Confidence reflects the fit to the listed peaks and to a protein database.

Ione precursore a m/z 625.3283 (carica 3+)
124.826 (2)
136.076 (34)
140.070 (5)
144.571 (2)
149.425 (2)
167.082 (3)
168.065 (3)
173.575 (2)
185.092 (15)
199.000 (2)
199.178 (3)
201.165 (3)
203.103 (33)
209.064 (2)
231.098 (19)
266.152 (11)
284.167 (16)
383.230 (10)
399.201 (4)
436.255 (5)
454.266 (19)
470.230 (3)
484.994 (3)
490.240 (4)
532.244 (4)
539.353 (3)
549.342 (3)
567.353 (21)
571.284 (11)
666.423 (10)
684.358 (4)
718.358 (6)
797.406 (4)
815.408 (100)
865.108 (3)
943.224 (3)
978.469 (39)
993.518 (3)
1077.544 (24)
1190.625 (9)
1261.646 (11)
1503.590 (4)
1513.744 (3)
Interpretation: TEPSVVAIVYPFTADHK (confidence 99%)
Formula: C87H132N20O26; Precursor error: +0.5 ppm; Explained intensity: 83%; Bonds covered: 11 of 16; Protein: ATP-citrate synthase (LOC113505697, A0A7E5WTZ2)
Peak labels:
124.826 (2) (?)
136.076 (34) (immonium Y)
140.070 (5) (?)
144.571 (2) (?)
149.425 (2) (?)
167.082 (3) (internal PS-H2O)
168.065 (3) (?)
173.575 (2) (?)
185.092 (15) (internal PS)
199.000 (2) (?)
199.178 (3) (?)
201.165 (3) (?)
203.103 (33) (a2)
209.064 (2) (?)
231.098 (19) (b2)
266.152 (11) (?)
284.167 (16) (y2)
383.230 (10) (internal PSVV)
399.201 (4) (y3)
436.255 (5) (?)
454.266 (19) (internal PSVVA)
470.230 (3) (y4)
484.994 (3) (?)
490.240 (4) (?)
532.244 (4) (internal PFTAD)
539.353 (3) (?)
549.342 (3) (?)
567.353 (21) (internal PSVVAI)
571.284 (11) (y5)
666.423 (10) (?)
684.358 (4) (b7)
718.358 (6) (y6)
797.406 (4) (y7-H2O)
815.408 (100) (y7)
865.108 (3) (?)
943.224 (3) (?)
978.469 (39) (y8)
993.518 (3) (?)
1077.544 (24) (y9)
1190.625 (9) (y10)
1261.646 (11) (y11)
1503.590 (4) (?)
1513.744 (3) (?)

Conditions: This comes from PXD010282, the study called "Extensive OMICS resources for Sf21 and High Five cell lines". The study's record names Spodoptera frugiperda and Trichoplusia ni. Sample conditions: strain: High Five; material: cells; extract: tryptic peptides, high pH reversed-phase prefractionated; method: MaxQuant Andromeda peak list, HCD FTMS. Protein cleavage by trypsin. These are deconvoluted peaks, so an ion of higher charge, the precursor included, can appear at its 1+ m/z.